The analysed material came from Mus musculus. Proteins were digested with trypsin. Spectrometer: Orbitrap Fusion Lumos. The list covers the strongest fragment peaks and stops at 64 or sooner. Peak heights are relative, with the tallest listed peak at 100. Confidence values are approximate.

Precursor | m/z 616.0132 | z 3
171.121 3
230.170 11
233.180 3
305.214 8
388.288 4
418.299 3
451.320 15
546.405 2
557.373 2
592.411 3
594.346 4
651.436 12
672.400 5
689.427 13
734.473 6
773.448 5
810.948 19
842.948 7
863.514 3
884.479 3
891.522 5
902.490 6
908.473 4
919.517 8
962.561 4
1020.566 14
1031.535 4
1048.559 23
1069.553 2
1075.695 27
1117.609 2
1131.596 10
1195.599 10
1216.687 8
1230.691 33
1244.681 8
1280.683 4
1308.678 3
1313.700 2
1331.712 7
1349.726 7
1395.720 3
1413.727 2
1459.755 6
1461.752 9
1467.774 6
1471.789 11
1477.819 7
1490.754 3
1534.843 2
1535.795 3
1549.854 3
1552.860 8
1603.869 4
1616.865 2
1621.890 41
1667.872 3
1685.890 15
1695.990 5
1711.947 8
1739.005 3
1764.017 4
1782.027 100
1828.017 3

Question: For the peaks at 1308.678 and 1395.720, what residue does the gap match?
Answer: The interval measures 87.042 and matches serine (S), residue mass 87.032.

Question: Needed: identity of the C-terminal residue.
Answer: Lysine (K).

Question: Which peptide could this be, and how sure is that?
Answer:
* [TMTpro]-LRDTEEM[Oxidation]LSK[TMTpro] 0.99

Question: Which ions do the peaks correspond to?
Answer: 1048.56 [b6+] | 451.32 [y1+] | 1020.57 [a6+] | 689.43 [b3+] | 651.44 [y3+] | 1131.60 [b7-CH4SO+] | 1195.60 [b7+] | 305.21 [intact tag] | 919.52 [b5+] | 1244.68 [b8-CH4SO+] | 1331.71 [b9-CH4SO+] | 734.47 [y4-CH4SO+] | 902.49 [b5-NH3+] | 672.40 [b3-NH3+] | 891.52 [a5+] | 773.45 [b4-NH3+] | 1031.54 [b6-NH3+] | 1280.68 [a8+] | 418.30 [b1+] | 1395.72 [b9+] | 863.51 [y5-CH4SO+] | 1308.68 [b8+] | 546.41 [a2+] | 557.37 [b2-NH3+]